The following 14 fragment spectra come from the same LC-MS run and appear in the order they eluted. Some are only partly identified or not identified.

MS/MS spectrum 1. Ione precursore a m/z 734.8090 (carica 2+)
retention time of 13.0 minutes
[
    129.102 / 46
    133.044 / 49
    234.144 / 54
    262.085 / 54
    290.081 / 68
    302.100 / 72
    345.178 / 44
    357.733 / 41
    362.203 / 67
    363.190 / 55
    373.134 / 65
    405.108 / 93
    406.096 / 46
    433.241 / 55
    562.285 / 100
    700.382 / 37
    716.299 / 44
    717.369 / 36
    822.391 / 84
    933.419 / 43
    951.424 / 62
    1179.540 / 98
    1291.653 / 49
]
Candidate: C(+57.02)EDLETQTQ(+0.98)SEK
Posterior probability: 0.60
Could also be: C(+57.02)EDLETQ(+0.98)TQSEK [0.30]
Positional isomers that this scan does not fully resolve.
Observed mass: 1467.603 Da
Ion assignments, assuming the first: 129.10 (y1-H2O) | 133.04 (a1) | 262.09 (a2) | 290.08 (b2) | 345.18 (y3-H2O) | 363.19 (y3) | 405.11 (b3) | 822.39 (y7) | 933.42 (y8-H2O) | 951.42 (y8) | 1179.54 (y10)

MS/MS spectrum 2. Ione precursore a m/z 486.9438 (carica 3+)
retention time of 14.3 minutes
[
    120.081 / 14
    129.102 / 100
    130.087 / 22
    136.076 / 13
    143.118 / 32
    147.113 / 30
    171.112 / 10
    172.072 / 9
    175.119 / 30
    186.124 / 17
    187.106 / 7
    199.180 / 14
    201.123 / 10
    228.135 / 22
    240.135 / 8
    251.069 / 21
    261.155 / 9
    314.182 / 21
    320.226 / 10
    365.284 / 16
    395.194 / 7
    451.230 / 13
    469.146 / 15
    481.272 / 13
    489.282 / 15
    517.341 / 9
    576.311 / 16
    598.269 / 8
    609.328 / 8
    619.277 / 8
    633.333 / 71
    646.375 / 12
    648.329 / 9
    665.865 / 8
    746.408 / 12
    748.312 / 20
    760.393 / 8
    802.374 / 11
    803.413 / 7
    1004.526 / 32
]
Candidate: KLNVTEQEK(+14.02)IDK
Posterior probability: 0.75
Could also be: KLNVTEQEKID(+14.02)K [0.10]; other [0.15]
Positional isomers that this scan does not fully resolve.
Observed mass: 1457.810 Da
Ion assignments, assuming the first: 129.10 (y1-H2O) | 130.09 (y1-NH3) | 147.11 (y1) | 481.27 (prec-NH3+++) | 517.34 (y4) | 609.33 (y10++) | 646.38 (y5) | 665.87 (y11++) | 1004.53 (y8)

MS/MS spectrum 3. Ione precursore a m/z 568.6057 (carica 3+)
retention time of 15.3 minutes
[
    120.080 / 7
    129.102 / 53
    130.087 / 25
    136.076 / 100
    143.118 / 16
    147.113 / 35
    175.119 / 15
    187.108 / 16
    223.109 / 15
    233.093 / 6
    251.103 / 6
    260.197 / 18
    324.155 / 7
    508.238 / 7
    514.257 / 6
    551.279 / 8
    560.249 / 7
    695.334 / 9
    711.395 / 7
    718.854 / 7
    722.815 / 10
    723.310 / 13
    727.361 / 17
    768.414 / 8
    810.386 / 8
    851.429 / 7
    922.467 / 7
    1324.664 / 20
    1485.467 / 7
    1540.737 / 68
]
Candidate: YSEKEDK(+14.02)YEEEIK
Posterior probability: 0.40
Could also be: YSEK(+14.02)EDKYEEEIK [0.25]; YSEKE(+14.02)DKYEEEIK [0.10]; YSEKED(+14.02)KYEEEIK [0.05]; other [0.20]
Positional isomers that this scan does not fully resolve.
Observed mass: 1702.795 Da
Ion assignments, assuming the first: 129.10 (y1-H2O) | 130.09 (y1-NH3) | 136.08 (Imm-Y) | 147.11 (y1) | 223.11 (a2) | 233.09 (b2-H2O) | 251.10 (b2) | 260.20 (y2) | 508.24 (b4) | 718.85 (y11-NH3++) | 722.82 (b11++) | 727.36 (y11++) | 810.39 (y6) | 1324.66 (y10) | 1540.74 (y12)

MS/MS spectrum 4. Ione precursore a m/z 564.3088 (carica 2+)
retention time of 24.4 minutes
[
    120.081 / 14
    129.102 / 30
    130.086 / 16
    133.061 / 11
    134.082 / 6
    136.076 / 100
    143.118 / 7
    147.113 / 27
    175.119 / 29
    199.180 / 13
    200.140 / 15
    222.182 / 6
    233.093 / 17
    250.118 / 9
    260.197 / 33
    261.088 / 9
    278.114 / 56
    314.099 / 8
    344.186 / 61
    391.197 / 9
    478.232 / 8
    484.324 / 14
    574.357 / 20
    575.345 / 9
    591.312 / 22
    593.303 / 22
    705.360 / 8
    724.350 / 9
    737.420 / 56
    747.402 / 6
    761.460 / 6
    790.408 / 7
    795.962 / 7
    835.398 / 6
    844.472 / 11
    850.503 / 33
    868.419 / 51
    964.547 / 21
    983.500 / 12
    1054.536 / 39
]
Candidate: YNLYGK(+14.02)DIK
Posterior probability: 0.75
Could also be: YNLYGKD(+14.02)IK [0.10]
Positional isomers that this scan does not fully resolve.
Observed mass: 1126.603 Da
Ion assignments, assuming the first: 129.10 (y1-H2O) | 130.09 (y1-NH3) | 136.08 (Imm-Y) | 147.11 (y1) | 200.14 (int(GK(+14.02))) | 250.12 (a2) | 260.20 (y2) | 261.09 (b2-NH3) | 278.11 (b2) | 391.20 (b3) | 478.23 (int(YGK(+14.02)D)) | 574.36 (y5) | 737.42 (y6) | 850.50 (y7) | 868.42 (b7) | 964.55 (y8)

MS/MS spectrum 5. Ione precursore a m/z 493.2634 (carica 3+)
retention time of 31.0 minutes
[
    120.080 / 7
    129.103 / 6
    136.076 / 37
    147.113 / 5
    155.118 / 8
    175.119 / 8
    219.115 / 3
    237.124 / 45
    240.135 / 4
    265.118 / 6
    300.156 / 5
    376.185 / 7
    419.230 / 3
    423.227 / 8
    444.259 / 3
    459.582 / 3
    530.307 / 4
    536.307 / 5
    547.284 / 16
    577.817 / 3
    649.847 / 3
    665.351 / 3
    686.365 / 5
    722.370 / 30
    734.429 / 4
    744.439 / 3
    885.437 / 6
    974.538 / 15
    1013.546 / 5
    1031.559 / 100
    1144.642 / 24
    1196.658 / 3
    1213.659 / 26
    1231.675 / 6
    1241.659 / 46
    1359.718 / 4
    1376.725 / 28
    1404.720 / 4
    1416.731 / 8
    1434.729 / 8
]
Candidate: TYS(-18.01)LGSALRPSTSR
Posterior probability: 0.90
Matched intensity: 63%; Bonds covered: 8 of 13; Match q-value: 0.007; Observed mass: 1476.768 Da
Ion assignments: 136.08 (Imm-Y) | 175.12 (y1) | 237.12 (a2) | 240.14 (int(S(-18.01)LG)) | 265.12 (b2) | 444.26 (y8++) | 459.58 (y13+++) | 547.28 (y5) | 686.37 (y6-NH3) | 974.54 (y9) | 1013.55 (y10-H2O) | 1031.56 (y10) | 1144.64 (y11) | 1213.66 (y12) | 1376.73 (y13)

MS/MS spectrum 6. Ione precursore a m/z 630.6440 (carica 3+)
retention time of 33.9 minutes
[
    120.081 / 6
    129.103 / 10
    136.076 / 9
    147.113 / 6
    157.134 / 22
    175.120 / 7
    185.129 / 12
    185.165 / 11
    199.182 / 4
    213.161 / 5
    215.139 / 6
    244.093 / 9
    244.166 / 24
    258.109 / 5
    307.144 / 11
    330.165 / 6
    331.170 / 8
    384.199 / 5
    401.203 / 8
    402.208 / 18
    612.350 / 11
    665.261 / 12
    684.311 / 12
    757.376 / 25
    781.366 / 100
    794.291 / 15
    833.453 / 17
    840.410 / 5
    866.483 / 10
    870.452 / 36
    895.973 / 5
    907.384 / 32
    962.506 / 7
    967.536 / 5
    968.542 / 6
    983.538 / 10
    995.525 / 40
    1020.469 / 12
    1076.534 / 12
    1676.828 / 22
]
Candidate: KLEEEQIILEDQN(+0.98)C(+57.02)K
Posterior probability: 0.60
Could also be: KLEEEQIILEDQ(+0.98)NC(+57.02)K [0.35]
Positional isomers that this scan does not fully resolve.
Observed mass: 1888.910 Da
Ion assignments, assuming the first: 129.10 (y1-H2O) | 147.11 (y1) | 307.14 (y2) | 665.26 (y5) | 757.38 (b6) | 794.29 (y6) | 870.45 (b7) | 907.38 (y7) | 983.54 (b8) | 1020.47 (y8)

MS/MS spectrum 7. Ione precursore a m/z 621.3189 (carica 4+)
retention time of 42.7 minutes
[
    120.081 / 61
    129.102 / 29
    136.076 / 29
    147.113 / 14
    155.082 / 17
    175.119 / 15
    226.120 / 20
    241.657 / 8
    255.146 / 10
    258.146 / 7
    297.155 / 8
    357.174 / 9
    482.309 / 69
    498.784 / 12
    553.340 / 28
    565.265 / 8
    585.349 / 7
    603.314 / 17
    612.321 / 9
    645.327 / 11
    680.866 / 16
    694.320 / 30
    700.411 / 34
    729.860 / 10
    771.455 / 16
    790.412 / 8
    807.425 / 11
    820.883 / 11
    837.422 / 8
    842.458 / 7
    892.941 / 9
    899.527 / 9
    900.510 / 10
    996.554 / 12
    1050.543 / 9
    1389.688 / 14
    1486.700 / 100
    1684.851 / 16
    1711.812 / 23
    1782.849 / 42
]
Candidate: MRS(+79.97)PQPARPGSAAVPGAAFAPIPR
Posterior probability: 0.75
Could also be: MRSPQPARPGS(+79.97)AAVPGAAFAPIPR [0.05]; other [0.20]
Positional isomers that this scan does not fully resolve.
Observed mass: 2481.246 Da
Ion assignments, assuming the first: 120.08 (Imm-F) | 155.08 (int(PG)) | 175.12 (y1) | 226.12 (int(PQ)) | 241.66 (y4++) | 255.15 (y2-NH3) | 297.16 (int(QPA)) | 357.17 (b3-H3PO4) | 482.31 (y4) | 498.78 (y10++) | 553.34 (y5) | 645.33 (b13-H3PO4++) | 694.32 (b13++) | 700.41 (y6) | 771.46 (y7) | 807.43 (b17-H3PO4++) | 820.88 (b16++) | 899.53 (y9) | 996.55 (y10) | 1486.70 (b14) | 1684.85 (b18-H3PO4) | 1711.81 (b17) | 1782.85 (b18)

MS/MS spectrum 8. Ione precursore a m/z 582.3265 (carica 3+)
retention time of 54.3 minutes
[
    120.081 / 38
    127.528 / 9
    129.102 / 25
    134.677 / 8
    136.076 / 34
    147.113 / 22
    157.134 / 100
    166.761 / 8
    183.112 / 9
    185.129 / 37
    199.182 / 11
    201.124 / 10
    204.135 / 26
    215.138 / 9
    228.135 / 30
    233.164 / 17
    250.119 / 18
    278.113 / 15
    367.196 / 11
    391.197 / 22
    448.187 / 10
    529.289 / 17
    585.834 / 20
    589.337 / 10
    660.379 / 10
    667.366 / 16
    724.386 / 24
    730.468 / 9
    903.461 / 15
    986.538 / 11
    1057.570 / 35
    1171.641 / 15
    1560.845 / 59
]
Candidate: AILNYIASK(+14.02)YNLYGK
Posterior probability: 0.80
Could also be: other [0.20]
Observed mass: 1743.958 Da
Ion assignments: 129.10 (y1-H2O) | 136.08 (Imm-Y) | 147.11 (y1) | 157.13 (a2) | 185.13 (b2) | 204.14 (y2) | 228.14 (int(LN)) | 250.12 (int(NY-CO)) | 278.11 (int(NY)) | 367.20 (y3) | 391.20 (int(LNY)) | 529.29 (y9++) | 585.83 (y10++) | 667.37 (y11++) | 724.39 (y12++) | 986.54 (y8) | 1057.57 (y9) | 1560.85 (y13)

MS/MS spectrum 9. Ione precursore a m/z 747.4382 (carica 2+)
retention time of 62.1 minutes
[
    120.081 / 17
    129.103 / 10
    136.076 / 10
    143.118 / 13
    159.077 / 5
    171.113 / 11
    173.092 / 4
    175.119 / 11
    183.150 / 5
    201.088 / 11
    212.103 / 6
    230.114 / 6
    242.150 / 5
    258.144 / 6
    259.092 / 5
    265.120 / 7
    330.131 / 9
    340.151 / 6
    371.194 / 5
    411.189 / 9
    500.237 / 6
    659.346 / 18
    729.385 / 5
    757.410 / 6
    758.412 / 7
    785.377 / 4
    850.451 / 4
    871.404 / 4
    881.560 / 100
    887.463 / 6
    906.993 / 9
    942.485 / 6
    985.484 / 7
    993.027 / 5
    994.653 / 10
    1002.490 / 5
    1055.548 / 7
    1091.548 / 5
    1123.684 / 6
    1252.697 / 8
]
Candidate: AVAEQ(+0.98)IPLLVQGVR
Posterior probability: 0.90
Matched intensity: 51%; Bonds covered: 6 of 13; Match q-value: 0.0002; Observed mass: 1492.862 Da
Ion assignments: 143.12 (a2) | 171.11 (b2) | 173.09 (int(AE-CO)) | 175.12 (y1) | 201.09 (int(AE)) | 242.15 (b3) | 259.09 (int(EQ(+0.98))) | 330.13 (int(AEQ(+0.98))) | 371.19 (b4) | 500.24 (b5) | 881.56 (y8) | 994.65 (y9) | 1123.68 (y10)

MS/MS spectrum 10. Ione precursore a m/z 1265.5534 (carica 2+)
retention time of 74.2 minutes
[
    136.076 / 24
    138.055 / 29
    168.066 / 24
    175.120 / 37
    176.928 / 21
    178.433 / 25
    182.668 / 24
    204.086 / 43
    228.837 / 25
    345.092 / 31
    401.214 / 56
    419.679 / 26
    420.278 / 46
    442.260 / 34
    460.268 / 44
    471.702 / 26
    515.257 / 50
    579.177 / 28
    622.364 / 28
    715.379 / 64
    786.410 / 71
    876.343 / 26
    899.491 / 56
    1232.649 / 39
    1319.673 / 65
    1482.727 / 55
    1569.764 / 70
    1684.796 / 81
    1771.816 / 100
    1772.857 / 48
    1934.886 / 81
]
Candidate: GTC(+57.02)NYYSN(+0.98)SYSFWLASLNPER
Posterior probability: 0.99
Matched intensity: 64%; Bonds covered: 13 of 20; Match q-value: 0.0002; Observed mass: 2529.092 Da
Ion assignments: 136.08 (Imm-Y) | 175.12 (y1) | 401.21 (y3) | 515.26 (y4) | 579.18 (b5-NH3) | 715.38 (y6) | 786.41 (y7) | 899.49 (y8) | 1232.65 (y10) | 1319.67 (y11) | 1482.73 (y12) | 1569.76 (y13) | 1684.80 (y14) | 1771.82 (y15) | 1934.89 (y16)

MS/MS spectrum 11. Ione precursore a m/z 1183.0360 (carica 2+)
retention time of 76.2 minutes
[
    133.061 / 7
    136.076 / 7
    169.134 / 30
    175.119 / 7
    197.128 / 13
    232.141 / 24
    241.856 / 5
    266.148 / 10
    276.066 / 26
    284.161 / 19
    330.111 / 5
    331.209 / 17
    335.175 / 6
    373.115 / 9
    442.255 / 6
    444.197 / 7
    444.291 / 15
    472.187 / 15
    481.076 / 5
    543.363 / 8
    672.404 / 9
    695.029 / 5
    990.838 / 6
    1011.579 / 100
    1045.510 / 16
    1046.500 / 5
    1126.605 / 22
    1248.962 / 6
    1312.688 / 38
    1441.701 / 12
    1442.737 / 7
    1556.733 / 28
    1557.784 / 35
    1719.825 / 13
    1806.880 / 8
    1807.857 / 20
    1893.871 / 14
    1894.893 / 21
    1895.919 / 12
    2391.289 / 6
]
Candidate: DC(+57.02)PVSSYN(+0.98)EWDPLEEVIVGR
Posterior probability: 0.80
Could also be: other [0.20]
Observed mass: 2364.057 Da
Ion assignments: 136.08 (Imm-Y) | 169.13 (int(PV-CO)) | 175.12 (y1) | 197.13 (int(PV)) | 232.14 (y2) | 266.15 (int(PVS-H2O)) | 276.07 (b2) | 284.16 (int(PVS)) | 331.21 (y3) | 373.12 (b3) | 444.29 (y4) | 472.19 (b4) | 543.36 (y5) | 672.40 (y6) | 1011.58 (y9) | 1045.51 (y18++) | 1126.61 (y10) | 1312.69 (y11) | 1556.73 (y13) | 1719.83 (y14) | 1806.88 (y15) | 1893.87 (y16)

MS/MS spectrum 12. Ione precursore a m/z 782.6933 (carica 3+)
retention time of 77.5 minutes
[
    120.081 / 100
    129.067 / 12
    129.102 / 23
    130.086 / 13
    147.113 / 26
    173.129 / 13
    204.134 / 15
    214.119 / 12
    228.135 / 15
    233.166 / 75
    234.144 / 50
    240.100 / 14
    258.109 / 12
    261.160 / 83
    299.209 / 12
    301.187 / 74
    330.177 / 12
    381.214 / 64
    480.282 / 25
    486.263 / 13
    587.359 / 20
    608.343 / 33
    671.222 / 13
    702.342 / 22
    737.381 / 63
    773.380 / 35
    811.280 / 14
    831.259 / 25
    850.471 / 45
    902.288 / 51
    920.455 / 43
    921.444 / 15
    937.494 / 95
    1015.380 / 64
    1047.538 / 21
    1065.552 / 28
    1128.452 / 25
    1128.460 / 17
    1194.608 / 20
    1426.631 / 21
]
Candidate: C(+39.99)HDFQC(+57.02)ALLANLFASEGQPGK
Posterior probability: 0.70
Could also be: other [0.30]
Observed mass: 2345.058 Da
Ion assignments: 120.08 (Imm-F) | 129.10 (y1-H2O) | 130.09 (y1-NH3) | 147.11 (y1) | 204.13 (y2) | 301.19 (y3) | 486.26 (y5) | 671.22 (b5) | 702.34 (y7) | 773.38 (y8) | 831.26 (b6) | 902.29 (b7) | 920.46 (y9) | 1015.38 (b8) | 1128.46 (b9) | 1426.63 (b12)

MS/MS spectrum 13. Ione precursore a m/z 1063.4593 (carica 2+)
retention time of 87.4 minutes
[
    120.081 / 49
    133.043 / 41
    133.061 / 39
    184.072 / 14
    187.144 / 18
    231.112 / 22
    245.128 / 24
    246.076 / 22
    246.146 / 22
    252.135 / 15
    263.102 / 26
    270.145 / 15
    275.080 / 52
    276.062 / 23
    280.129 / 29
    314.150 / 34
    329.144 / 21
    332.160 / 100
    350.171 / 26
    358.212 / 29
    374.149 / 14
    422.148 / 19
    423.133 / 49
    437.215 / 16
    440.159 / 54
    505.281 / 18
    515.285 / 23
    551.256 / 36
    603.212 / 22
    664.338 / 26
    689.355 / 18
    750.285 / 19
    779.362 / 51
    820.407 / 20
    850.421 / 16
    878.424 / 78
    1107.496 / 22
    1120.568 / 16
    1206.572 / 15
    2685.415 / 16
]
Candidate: FTTMPFLFC(+57.02)NVNDVC(+57.02)NF
Posterior probability: 0.60
Could also be: other [0.40]
Observed mass: 2124.904 Da
Ion assignments: 120.08 (Imm-F) | 133.04 (Imm-C(cam)) | 231.11 (b2-H2O) | 263.10 (y2-NH3) | 280.13 (y2) | 329.14 (int(VND)) | 332.16 (b3-H2O) | 350.17 (b3) | 358.21 (int(PFL)) | 374.15 (int(C(+57.02)NV)) | 422.15 (y3-H2O) | 423.13 (y3-NH3) | 440.16 (y3) | 505.28 (int(PFLF)) | 750.29 (y6-H2O) | 820.41 (b7-H2O)

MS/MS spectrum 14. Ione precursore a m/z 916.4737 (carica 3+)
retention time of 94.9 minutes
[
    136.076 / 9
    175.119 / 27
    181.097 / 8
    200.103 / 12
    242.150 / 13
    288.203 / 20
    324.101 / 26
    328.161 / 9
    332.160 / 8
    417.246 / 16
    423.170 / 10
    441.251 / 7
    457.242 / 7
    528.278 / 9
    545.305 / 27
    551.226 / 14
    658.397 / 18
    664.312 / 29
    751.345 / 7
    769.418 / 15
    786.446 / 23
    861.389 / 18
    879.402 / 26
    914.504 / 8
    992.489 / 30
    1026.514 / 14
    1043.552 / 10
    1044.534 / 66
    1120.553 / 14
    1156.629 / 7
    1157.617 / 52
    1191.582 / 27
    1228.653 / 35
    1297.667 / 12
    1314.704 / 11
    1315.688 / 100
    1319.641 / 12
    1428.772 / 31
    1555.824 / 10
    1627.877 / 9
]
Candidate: YC(+57.02)VQLSQIQAQISALEEQLQQ(+0.98)IR
Posterior probability: 0.98
Matched intensity: 89%; Bonds covered: 19 of 22; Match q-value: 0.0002; Observed mass: 2746.399 Da
Ion assignments: 136.08 (Imm-Y) | 175.12 (y1) | 200.10 (int(QA)) | 242.15 (int(QL)) | 288.20 (y2) | 324.10 (b2) | 328.16 (int(QAQ)) | 417.25 (y3) | 423.17 (b3) | 457.24 (int(QLSQ)) | 528.28 (y4-NH3) | 545.31 (y4) | 551.23 (b4) | 664.31 (b5) | 751.35 (b6) | 769.42 (y6-NH3) | 786.45 (y6) | 861.39 (b7-H2O) | 879.40 (b7) | 992.49 (b8) | 1026.51 (y8-H2O) | 1044.53 (y8) | 1120.55 (b9) | 1157.62 (y9) | 1191.58 (b10) | 1228.65 (y10) | 1297.67 (y11-H2O) | 1315.69 (y11) | 1319.64 (b11) | 1428.77 (y12) | 1627.88 (y14)

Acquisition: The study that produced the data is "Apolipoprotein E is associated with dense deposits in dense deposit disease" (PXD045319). Sample organism: Homo sapiens. FFPE kidney sections; glomeruli laser-microdissected, heat-extracted in Tris/zwittergent, reduced (TCEP), alkylated, trypsin/LysC digested; nanoLC C18 80-min gradient, DDA on Orbitrap Exploris 480 or Q Exactive HF. The sample: material: laser-microdissected glomeruli (FFPE kidney biopsy). Protein cleavage by trypsin.